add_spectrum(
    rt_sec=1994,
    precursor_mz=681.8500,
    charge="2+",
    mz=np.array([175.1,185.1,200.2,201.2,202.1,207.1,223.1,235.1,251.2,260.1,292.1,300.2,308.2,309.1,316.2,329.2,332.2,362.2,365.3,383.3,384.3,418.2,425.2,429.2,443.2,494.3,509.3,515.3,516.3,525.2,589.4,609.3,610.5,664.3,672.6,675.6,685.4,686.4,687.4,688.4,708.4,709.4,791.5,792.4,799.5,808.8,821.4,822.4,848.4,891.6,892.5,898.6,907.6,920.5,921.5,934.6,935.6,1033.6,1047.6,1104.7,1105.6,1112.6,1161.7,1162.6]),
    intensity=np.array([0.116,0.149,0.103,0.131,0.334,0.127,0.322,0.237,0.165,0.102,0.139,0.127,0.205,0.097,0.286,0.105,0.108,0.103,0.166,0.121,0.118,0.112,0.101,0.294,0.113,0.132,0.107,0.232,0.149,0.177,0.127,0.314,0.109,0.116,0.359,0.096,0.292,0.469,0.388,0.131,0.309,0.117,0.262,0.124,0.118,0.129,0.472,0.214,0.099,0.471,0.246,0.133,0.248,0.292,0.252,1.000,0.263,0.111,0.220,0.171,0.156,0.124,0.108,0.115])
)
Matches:
#1 NSNIILVDESMK	0.99
Modifications: none
Theoretical neutral mass: 1361.6861 Da
Share of listed intensity explained: 40%
Backbone bonds with an ion: 8 of 11
Neutral mass: 1361.685 Da
Residues whose order the peaks leave open: N1-S2, S10-K12
Fragment assignments: 185.1 [b2-NH3], 202.1 [b2], 260.1 [y2-H2O], 316.2 [b3], 365.3 [y3], 429.2 [b4], 494.3 [y4], 525.2 [b5-NH3], 609.3 [y5], 610.5 [y5 isotope], 672.6 [precursor-H2O(2+)], 708.4 [y6], 709.4 [y6 isotope], 821.4 [y7], 822.4 [y7 isotope], 934.6 [y8], 935.6 [y8 isotope], 1047.6 [y9], 1161.7 [y10]

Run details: Conditions of this sample: organism: enrichment culture (Acetobacterium wieringae and Comamonas sp.); material: cells; medium: H2/bicarbonate minimal medium; treatment: isoprene; time: 10 days. Digestion of the proteins employed trypsin. Spectra from Orbitrap Fusion Lumos, fragmentation method HCD. Low-resolution MS/MS; allow 0.5 m/z on fragment masses.